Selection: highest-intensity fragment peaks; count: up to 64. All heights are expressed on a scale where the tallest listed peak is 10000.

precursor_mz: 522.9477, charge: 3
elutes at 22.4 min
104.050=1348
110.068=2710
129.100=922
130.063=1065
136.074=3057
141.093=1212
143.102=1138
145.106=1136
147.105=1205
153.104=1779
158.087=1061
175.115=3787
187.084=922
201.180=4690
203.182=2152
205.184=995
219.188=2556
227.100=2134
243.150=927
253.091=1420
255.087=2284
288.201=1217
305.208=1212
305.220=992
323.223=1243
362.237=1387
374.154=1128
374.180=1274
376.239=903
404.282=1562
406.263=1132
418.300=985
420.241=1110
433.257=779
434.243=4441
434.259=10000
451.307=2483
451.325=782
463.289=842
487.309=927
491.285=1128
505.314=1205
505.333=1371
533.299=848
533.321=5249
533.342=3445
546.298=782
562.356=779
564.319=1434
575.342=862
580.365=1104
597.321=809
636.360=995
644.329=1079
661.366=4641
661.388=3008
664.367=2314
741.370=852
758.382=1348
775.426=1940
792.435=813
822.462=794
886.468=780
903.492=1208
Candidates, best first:
  [+304.2054]-EVMQNPEFLR	0.99
Molecular formula: C62[13C]7H111N18[15N]O20S; Mass error: +2.2 ppm; Intensity explained: 32%
Peak annotations: [(434.259, "b1"), (533.321, "b2"), (661.366, "y5"), (664.367, "b3"), (775.426, "y6"), (564.319, "y4"), (505.333, "a2"), (758.382, "y6-17"), (288.201, "y2"), (406.263, "a1"), (374.154, "internal MQN"), (644.329, "y5-17"), (636.360, "a3"), (792.435, "b4"), (546.298, "y4-18")]

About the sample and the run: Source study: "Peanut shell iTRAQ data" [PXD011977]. This one is from Arachis hypogaea. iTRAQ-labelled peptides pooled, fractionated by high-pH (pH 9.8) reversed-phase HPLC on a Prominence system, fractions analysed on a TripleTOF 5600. Experimental condition: run type: fraction series; material: shell; extract: high-pH reversed-phase peptide fraction; itraq channels: mixed treatment conditions. The protein sample was treated with trypsin for digestion. Mass spectrometer: TripleTOF 5600.